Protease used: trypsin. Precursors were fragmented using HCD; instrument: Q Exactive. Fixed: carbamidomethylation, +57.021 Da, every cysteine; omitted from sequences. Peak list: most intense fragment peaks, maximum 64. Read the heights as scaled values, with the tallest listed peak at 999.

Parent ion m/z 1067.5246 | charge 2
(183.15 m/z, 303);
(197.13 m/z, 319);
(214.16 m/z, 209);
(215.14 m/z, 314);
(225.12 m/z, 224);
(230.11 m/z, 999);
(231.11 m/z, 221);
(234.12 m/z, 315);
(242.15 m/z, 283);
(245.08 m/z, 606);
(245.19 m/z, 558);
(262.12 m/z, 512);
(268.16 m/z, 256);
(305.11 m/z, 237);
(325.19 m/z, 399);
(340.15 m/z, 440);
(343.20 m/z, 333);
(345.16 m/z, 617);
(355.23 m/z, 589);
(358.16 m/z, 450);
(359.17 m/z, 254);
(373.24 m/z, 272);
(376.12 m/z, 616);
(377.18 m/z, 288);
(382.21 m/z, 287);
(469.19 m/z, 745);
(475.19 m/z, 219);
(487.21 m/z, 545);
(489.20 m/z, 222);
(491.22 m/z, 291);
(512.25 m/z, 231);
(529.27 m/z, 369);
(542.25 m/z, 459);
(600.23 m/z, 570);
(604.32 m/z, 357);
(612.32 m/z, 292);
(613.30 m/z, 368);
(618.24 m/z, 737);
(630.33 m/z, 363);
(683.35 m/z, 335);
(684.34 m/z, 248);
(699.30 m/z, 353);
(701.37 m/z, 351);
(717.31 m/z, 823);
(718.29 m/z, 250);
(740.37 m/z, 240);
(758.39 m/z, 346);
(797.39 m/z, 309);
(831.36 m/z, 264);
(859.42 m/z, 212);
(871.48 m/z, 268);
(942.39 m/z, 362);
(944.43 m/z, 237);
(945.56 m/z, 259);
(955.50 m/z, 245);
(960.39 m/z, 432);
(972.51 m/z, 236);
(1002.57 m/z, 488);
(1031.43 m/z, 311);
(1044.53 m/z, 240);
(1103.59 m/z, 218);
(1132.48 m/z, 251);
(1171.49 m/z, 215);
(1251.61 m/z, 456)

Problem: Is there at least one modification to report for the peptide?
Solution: No, none.

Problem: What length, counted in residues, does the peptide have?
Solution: 19 residues long.

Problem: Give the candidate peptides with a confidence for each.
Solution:
- ELDEMVNEATGPINFTQLL: very strong

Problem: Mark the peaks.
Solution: 215.14: a2+, 225.12: b2-H2O+, 230.11: int(ATG), 231.11: int(ATG) M+1, 245.19: y2+, 268.16: int(GPI), 325.19: int(PIN), 340.15: b3-H2O+, 343.20: int(TQL), 345.16: int(MVN), 355.23: y3-H2O+, 358.16: b3+, 359.17: int(FTQ-H2O), 373.24: y3+, 376.12: int(DEM), 377.18: int(FTQ), 382.21: int(GPIN), 469.19: b4-H2O+, 475.19: int(DEMV), 487.21: b4+, 489.20: int(LDEM), 600.23: b5-H2O+, 618.24: b5+, 699.30: b6-H2O+, 717.31: b6+, 831.36: b7+, 942.39: b8-H2O+, 945.56: y8+, 960.39: b8+, 1002.57: y9+, 1031.43: b9+, 1103.59: y10+, 1132.48: b10+, 1171.49: b11-H2O+

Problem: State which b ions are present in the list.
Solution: b3, b4, b5, b6, b7, b8, b9 and b10.

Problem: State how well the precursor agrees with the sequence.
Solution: Error in ppm: +2.2 (calculated m/z 1067.5223).